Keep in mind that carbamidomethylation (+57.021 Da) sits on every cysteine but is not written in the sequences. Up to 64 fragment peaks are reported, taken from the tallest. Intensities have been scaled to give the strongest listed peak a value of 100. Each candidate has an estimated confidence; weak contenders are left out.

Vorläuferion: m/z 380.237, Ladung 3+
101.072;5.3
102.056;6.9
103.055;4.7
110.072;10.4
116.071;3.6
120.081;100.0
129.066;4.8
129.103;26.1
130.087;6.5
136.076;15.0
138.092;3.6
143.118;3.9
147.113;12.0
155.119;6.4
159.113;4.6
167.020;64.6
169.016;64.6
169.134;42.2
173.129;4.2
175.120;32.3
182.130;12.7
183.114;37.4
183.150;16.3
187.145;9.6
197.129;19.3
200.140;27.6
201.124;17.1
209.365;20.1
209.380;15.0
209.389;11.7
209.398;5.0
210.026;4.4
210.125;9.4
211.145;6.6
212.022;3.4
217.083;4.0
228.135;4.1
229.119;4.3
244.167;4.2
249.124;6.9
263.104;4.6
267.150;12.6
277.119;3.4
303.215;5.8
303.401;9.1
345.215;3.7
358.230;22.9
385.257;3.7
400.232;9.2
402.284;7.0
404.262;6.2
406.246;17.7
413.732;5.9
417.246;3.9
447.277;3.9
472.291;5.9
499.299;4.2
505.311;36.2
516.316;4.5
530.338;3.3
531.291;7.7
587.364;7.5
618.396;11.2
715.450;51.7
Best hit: QVPVPITTKR
Match confidence: 99%
Other contenders: none in contention
Modified residues: none; Molecular formula: C51H91N15O14; Theoretical neutral mass: 1137.6870 Da; Matched intensity: 25%; Cleavages seen: 7 of 9; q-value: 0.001; Source protein: Small ribosomal subunit protein uS7m (mRpS7, Q9VKX4); Residues: 146-155; Precursor neutral mass: 1137.689 Da; Residues whose order the peaks leave open: Q1-V2, P3-V4
Fragment ions:
101.072;5.3 "a1+"
102.056;6.9 "?"
103.055;4.7 "?"
110.072;10.4 "?"
116.071;3.6 "?"
120.081;100.0 "?"
129.066;4.8 "?"
129.103;26.1 "?"
130.087;6.5 "?"
136.076;15.0 "?"
138.092;3.6 "?"
143.118;3.9 "?"
147.113;12.0 "?"
155.119;6.4 "?"
159.113;4.6 "?"
167.020;64.6 "?"
169.016;64.6 "?"
169.134;42.2 "?"
173.129;4.2 "?"
175.120;32.3 "y1+"
182.130;12.7 "?"
183.114;37.4 "?"
183.150;16.3 "?"
187.145;9.6 "?"
197.129;19.3 "?"
200.140;27.6 "a2+"
201.124;17.1 "?"
209.365;20.1 "?"
209.380;15.0 "?"
209.389;11.7 "?"
209.398;5.0 "?"
210.026;4.4 "?"
210.125;9.4 "b2-H2O+"
211.145;6.6 "?"
212.022;3.4 "?"
217.083;4.0 "?"
228.135;4.1 "b2+"
229.119;4.3 "?"
244.167;4.2 "?"
249.124;6.9 "?"
263.104;4.6 "?"
267.150;12.6 "?"
277.119;3.4 "?"
303.215;5.8 "y2+"
303.401;9.1 "?"
345.215;3.7 "?"
358.230;22.9 "y6++"
385.257;3.7 "?"
400.232;9.2 "?"
402.284;7.0 "?"
404.262;6.2 "y3+"
406.246;17.7 "b4-H2O+"
413.732;5.9 "?"
417.246;3.9 "?"
447.277;3.9 "?"
472.291;5.9 "?"
499.299;4.2 "?"
505.311;36.2 "y4+"
516.316;4.5 "?"
530.338;3.3 "?"
531.291;7.7 "?"
587.364;7.5 "?"
618.396;11.2 "y5+"
715.450;51.7 "y6+"

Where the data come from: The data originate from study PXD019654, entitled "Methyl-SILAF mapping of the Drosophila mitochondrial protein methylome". The sample derives from Drosophila melanogaster. Cleaved with trypsin. Fragmentation used: HCD.